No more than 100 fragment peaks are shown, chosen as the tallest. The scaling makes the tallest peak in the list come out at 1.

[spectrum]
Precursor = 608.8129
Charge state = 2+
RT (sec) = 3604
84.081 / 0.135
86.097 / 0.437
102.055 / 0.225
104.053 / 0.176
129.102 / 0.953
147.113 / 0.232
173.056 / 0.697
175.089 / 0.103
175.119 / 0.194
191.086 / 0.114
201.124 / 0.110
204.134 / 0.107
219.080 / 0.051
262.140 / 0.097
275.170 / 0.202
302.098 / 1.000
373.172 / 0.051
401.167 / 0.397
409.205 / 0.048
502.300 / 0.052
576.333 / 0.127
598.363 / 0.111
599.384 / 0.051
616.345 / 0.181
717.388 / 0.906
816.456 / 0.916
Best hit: GDEVVTNGGIAGK
Confidence: 99%
Chemical formula: C50H85N15O20; Precursor error: +1.4 ppm; Matched intensity: 86%; Species: Pseudomonas putida; Measured neutral mass: 1215.611 Da
Identified fragments: y1 at 147.113, y2 at 204.134, y3 at 275.170, y6 at 502.300, y7 at 616.345, y8 at 717.388, y9 at 816.456, b2 at 173.056, b3 at 302.098, b4 at 401.167, y1-H2O at 129.102, a4 at 373.172, int(VT) at 201.124, imm. K-NH3 at 84.081, imm. L/I at 86.097, imm. E at 102.055

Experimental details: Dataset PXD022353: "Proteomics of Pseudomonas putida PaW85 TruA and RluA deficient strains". Origin (species): Pseudomonas putida KT2440. Protein cleavage by trypsin. Acquired on LTQ Orbitrap XL.